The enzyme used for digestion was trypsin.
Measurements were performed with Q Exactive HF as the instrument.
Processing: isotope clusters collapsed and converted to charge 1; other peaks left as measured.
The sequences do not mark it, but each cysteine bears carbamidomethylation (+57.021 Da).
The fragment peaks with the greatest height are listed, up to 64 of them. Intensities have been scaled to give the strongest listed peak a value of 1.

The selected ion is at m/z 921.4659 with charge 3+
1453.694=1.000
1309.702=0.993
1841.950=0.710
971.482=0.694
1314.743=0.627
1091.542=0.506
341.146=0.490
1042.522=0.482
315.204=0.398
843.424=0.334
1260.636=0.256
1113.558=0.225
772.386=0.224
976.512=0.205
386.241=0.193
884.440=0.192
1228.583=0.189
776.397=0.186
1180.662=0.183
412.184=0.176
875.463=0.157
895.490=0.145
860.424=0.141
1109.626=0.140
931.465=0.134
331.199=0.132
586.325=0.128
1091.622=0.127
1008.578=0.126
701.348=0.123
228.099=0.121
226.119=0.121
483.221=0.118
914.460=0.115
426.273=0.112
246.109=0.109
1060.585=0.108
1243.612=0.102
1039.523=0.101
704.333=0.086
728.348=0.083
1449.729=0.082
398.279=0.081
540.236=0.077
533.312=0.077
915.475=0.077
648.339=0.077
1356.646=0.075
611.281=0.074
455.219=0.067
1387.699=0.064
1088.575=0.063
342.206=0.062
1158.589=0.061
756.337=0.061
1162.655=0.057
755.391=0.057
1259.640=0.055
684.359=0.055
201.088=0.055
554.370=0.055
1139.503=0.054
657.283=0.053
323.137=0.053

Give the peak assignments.
201.088 [int. AE], 226.119 [int. PGA], 315.204 [y_3+], 341.146 [int. PGAD], 386.241 [y_4+], 398.279 [a_5+], 412.184 [int. PGADA], 426.273 [b_5+], 455.219 [int. PEDL], 483.221 [int. PGADAA], 554.370 [b_6+], 586.325 [y_6+], 701.348 [y_7+], 772.386 [y_8+], 843.424 [y_9+], 895.490 [b_9+], 914.460 [y_10+], 915.475 [p-H2O+++], 971.482 [y_11+], 1008.578 [b_10+], 1042.522 [y_12+], 1091.622 [b_11-H2O+], 1109.626 [b_11+], 1113.558 [y_13+], 1162.655 [b_12-H2O+], 1180.662 [b_12+], 1228.583 [y_14+], 1309.702 [b_13+], 1356.646 [y_16+], 1453.694 [y_17+]

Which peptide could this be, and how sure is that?
LGVGVKPEDLTAEPGADAAGAAADAEAPAK - high, 99%

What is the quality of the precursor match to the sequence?
The mass error is -0.4 ppm, as the calculated m/z is 921.4663.

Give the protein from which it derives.
Protein RecA (recA, A0ABY3YXJ4), residues 327 to 356.

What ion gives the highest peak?
That's y_17+ at m/z 1453.694, in other words the last 17 residues (PGADAAGAAADAEAPAK), charge 1+.

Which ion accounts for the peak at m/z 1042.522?
m/z: 1042.522 | Ion: y_12+ | Description: the last 12 residues (AGAAADAEAPAK), charge 1+